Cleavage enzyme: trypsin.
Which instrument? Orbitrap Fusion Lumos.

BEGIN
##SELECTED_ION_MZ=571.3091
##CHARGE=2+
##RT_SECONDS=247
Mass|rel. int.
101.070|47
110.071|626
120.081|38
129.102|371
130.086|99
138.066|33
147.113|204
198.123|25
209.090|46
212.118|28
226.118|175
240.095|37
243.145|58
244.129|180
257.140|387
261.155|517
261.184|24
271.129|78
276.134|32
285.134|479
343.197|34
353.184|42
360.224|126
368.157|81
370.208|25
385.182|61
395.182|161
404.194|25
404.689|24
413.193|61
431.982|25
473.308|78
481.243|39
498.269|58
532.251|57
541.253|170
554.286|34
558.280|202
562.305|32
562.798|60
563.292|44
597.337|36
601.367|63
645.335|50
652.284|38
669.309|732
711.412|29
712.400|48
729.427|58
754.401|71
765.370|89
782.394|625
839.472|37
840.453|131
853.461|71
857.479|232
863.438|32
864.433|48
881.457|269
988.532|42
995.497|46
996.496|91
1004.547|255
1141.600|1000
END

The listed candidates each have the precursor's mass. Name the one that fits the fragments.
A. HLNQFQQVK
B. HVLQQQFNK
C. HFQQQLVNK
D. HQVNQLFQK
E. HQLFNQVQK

(C)
Number of matched b and y ions: 3 for A, 5 for B, 16 for C, 3 for D and 3 for E.

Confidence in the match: secure
Peak labels: 101.070: immonium Q, 110.071: immonium H, 120.081: immonium F, 129.102: y1-18, 130.086: y1-17, 147.113: y1, 243.145: y2-18, 244.129: y2-17, 257.140: a2, 261.155: y2, 271.129: b4^2+, 276.134: internal FQ, 285.134: b2, 343.197: y3-17, 360.224: y3, 370.208: internal QQL, 385.182: internal QQQ, 395.182: b3-18, 404.194: internal FQQ, 413.193: b3, 473.308: y4, 498.269: internal QQQL, 532.251: internal FQQQ, 541.253: b4, 562.305: precursor-18^2+, 562.798: precursor-17^2+, 601.367: y5, 652.284: b5-17, 669.309: b5, 712.400: y6-17, 729.427: y6, 754.401: a6, 765.370: b6-17, 782.394: b6, 840.453: y7-17, 853.461: a7, 857.479: y7, 864.433: b7-17, 881.457: b7, 995.497: b8, 1004.547: y8